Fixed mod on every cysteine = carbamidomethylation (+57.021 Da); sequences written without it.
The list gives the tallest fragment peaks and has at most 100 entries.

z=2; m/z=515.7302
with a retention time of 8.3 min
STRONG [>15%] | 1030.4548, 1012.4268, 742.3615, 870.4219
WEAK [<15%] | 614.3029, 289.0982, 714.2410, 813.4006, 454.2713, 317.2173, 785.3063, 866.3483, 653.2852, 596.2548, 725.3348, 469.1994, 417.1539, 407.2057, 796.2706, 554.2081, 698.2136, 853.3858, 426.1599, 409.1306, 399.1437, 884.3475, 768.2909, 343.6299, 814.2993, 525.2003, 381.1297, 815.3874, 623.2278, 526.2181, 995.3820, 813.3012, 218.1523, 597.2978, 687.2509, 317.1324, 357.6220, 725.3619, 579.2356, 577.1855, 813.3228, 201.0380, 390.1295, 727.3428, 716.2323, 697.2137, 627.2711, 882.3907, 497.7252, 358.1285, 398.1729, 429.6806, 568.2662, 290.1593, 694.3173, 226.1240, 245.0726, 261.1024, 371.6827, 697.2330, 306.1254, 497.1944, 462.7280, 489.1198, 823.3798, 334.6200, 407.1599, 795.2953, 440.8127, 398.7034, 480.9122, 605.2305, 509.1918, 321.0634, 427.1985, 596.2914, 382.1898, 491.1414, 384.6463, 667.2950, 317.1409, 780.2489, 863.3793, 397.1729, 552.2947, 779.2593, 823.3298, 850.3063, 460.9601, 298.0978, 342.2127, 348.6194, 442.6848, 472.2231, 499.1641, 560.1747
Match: CGAQCHVAK (0.99)
Modified residues: only the fixed ones | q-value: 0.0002 | Observed mass: 1029.446 Da | Stretches of unproven order: none
Fragment ions: 218.1523: y2 | 261.1024: a3 | 289.0982: b3 | 317.2173: y3 | 348.6194: b6-H2O++ | 357.6220: b6++ | 371.6827: y6++ | 399.1437: b4-H2O | 407.1599: b7++ | 407.2057: y7++ | 417.1539: b4 | 427.1985: y8-NH3++ | 442.6848: b8++ | 454.2713: y4 | 497.1944: int. AQCH | 577.1855: b5 | 614.3029: y5 | 697.2137: b6-NH3 | 714.2410: b6 | 725.3348: y6-NH3 | 742.3615: y6 | 795.2953: b7-H2O | 813.3228: b7 | 813.4006: y7 | 853.3858: y8-NH3 | 866.3483: b8-H2O | 870.4219: y8 | 884.3475: b8 | 1030.4548: prec

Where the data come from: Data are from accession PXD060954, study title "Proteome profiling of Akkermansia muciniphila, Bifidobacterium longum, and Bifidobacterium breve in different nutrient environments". organism=Akkermansia muciniphila ATCC BAA-835. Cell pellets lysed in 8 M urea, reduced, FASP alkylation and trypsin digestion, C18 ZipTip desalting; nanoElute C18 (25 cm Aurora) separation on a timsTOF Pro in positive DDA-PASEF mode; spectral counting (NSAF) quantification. Recorded for this sample: strain: ATCC BAA-835; treatment: monoculture; medium: BHI base medium; material: cell pellet; time: 24 h. Proteolysis: trypsin. MS instrument: timsTOF Pro.